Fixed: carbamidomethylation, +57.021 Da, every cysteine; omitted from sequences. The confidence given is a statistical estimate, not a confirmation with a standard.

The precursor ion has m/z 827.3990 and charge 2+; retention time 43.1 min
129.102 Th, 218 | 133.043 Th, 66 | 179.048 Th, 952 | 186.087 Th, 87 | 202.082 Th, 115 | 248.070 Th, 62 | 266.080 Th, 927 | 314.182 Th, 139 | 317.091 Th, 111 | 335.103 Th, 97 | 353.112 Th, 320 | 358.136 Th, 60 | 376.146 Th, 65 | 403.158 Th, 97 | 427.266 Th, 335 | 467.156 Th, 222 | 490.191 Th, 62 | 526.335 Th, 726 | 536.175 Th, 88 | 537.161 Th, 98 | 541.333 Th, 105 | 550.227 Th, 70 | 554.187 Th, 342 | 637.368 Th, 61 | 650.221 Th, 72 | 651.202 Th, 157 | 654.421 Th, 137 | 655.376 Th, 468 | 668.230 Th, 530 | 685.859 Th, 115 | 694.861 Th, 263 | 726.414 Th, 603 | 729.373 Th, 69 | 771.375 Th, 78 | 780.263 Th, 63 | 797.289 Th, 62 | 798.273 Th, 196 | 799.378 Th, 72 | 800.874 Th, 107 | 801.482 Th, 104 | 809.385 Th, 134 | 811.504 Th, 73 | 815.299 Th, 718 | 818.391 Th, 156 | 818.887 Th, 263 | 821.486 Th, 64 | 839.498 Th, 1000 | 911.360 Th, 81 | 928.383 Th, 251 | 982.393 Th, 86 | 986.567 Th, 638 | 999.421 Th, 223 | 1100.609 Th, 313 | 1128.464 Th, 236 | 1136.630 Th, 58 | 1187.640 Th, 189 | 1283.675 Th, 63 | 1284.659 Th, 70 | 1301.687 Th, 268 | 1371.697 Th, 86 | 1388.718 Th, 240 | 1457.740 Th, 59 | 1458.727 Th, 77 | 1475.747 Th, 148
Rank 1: NAKLVEALFNSNSSC
Confidence in the match: 99%
Mods: only the fixed ones; Error: +0.4 ppm; Explained intensity: 90%; Backbone bonds with an ion: 13 of 14; Residues whose order the peaks leave open: N1-A2
Fragment annotation:
179.048 → y1
266.080 → y2
353.112 → y3
467.156 → y4
554.187 → y5
668.230 → y6
815.299 → y7
928.383 → y8
999.421 → y9
1128.464 → y10
186.087 → b2
314.182 → b3
427.266 → b4
526.335 → b5
655.376 → b6
726.414 → b7
839.498 → b8
986.567 → b9
1100.609 → b10
1187.640 → b11
1301.687 → b12
1388.718 → b13
694.861 → b13 2+
1475.747 → b14
248.070 → y2-H2O
335.103 → y3-H2O
536.175 → y5-H2O
537.161 → y5-NH3
650.221 → y6-H2O
651.202 → y6-NH3
797.289 → y7-H2O
798.273 → y7-NH3
911.360 → y8-NH3
982.393 → y9-NH3
637.368 → b6-H2O
821.486 → b8-H2O
1283.675 → b12-H2O
1284.659 → b12-NH3
1371.697 → b13-NH3
685.859 → b13-H2O 2+
1457.740 → b14-H2O
1458.727 → b14-NH3
729.373 → b14-H2O 2+
811.504 → a8
818.391 → precursor-H2O 2+
818.887 → precursor-NH3 2+
202.082 → int(NS)
376.146 → int(SNSS)
403.158 → int(NSNS)
133.043 → imm(C(cam))

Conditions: Which fragmentation method? HCD. Origin: chemical peptide synthesis.